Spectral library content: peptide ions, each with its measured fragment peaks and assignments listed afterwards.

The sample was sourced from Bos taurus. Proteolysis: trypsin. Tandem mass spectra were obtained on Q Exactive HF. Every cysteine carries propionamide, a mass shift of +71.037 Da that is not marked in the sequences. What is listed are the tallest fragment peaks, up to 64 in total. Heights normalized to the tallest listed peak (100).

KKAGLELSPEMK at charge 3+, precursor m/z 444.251
101.071 7
101.108 6 a1+
102.055 26 E immonium
104.053 11 M immonium
120.081 8
129.102 52 b2++
130.050 8
130.086 15 y1-NH3+
136.075 9
143.118 9 int(GL-CO)
147.113 36 y1+
171.113 7 int(GL)
173.128 21 int(LS-CO)
175.119 15
185.092 8 int(SP)
185.166 6
197.129 10
201.088 12
201.123 22 int(LS)
215.141 8 int(LE-CO)
227.103 28 int(PE)
227.162 36
235.675 18
240.172 7 b2-NH3+
241.160 9 b5-NH3++
243.135 8 int(LE)
244.094 11
252.628 31 y4++
260.144 8 y2-H2O+
278.153 72 y2+
291.683 16
296.143 15 y5++
300.197 13
305.682 9 b6-NH3++
307.950 6
314.135 16 int(SPE)
314.194 9 b6++
339.220 11
339.714 7
348.224 12
356.739 13
358.141 13 int(PEM)
359.027 19
362.226 8 b7-NH3++
370.738 9 b7++
386.740 7
389.185 16 y3-H2O+
407.197 7 y3+
432.908 6
438.582 8
479.259 7
496.287 15
497.284 7
498.337 14 b5+
504.248 100 y4+
514.293 6
573.268 13 y5-H2O+
591.281 73 y5+
598.670 6
610.357 13 b6-NH3+
627.382 23 b6+
704.364 33 y6+
714.418 11
833.402 8 y7+
Conf.: 99%

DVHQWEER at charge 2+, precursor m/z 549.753
84.081 15
86.097 37
110.072 83 H immonium
147.113 26
173.128 9
175.120 31 y1+
185.165 13
187.108 26 a2+
195.088 9
212.969 36
266.124 22 int(HQ)
275.430 10
304.162 31 y2+
334.156 11 b3-H2O+
352.163 22 b3+
425.185 22
442.704 100 y6++
492.245 16
541.235 15 prec-NH3++
619.284 30 y4+
724.757 12
740.367 12
747.344 33 y5+
884.403 17 y6+
909.253 10
928.114 10
Conf.: 99%

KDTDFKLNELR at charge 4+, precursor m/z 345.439
102.055 5 E immonium
112.088 2 R-NH3 immonium
116.071 4
120.081 21 F immonium
127.199 2
129.092 3
129.102 34
143.118 3
147.113 3
150.089 3
158.092 6 y1-NH3+
171.076 3
174.992 2
175.119 40 y1+
185.165 62
197.129 2
199.071 2
209.091 2
212.961 5
213.160 17
215.113 3
215.138 2
219.149 3
226.118 4 b2-H2O+
232.140 3
239.088 6
244.129 7 b2+
247.144 3
276.170 2
288.202 15 y2+
289.210 2
310.187 4
327.165 2 b3-H2O+
328.201 4
331.207 8
386.738 3 y6++
390.712 3
443.240 2
458.306 2
460.200 4 b4+
460.270 5 y7++
461.248 3
465.262 2
478.277 100
478.355 1
531.285 4 y4+
591.364 11
627.347 3 y5-NH3+
644.367 9 y5+
1146.308 2
Conf.: 99%

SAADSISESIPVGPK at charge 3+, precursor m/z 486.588
101.072 4
102.055 15 E immonium
104.053 4
110.071 5
120.081 18
129.103 14 y1-H2O+
131.082 27 a2+
136.076 9
147.113 7 y1+
159.076 25 b2+
169.133 6 int(PV-CO)
173.129 14 int(SI-CO)
175.119 11
183.113 3 int(SI-H2O)
185.092 4
189.087 10 int(SE-CO)
197.129 11 int(PV)
199.072 7 int(SE-H2O)
199.181 10
201.124 10 int(SI)
203.067 5 int(DS)
213.087 6
215.139 22
216.098 6
217.082 11 int(SE)
226.154 3 y2-H2O+
230.114 5 b3+
243.134 5
244.167 10 y2+
249.158 20 y5++
256.093 5 int(ADS-H2O)
259.135 4
274.105 7 int(ADS)
286.105 4
299.133 4
301.187 29 y3+
303.561 3
307.643 3
341.181 6
345.142 7 b4+
364.700 20
365.202 21
391.194 5
396.151 6
400.256 9 y4+
414.161 13 b5-H2O+
432.172 15 b5+
479.294 5
497.308 100 y5+
509.236 3
516.310 7
527.246 6 b6-H2O+
545.256 4 b6+
606.336 4
606.840 5
610.396 9 y6+
611.387 3
631.341 9
697.425 34 y7+
728.391 12
729.398 17
826.463 9 y8+
895.489 5 y9-H2O+
913.494 17 y9+
Conf.: 99%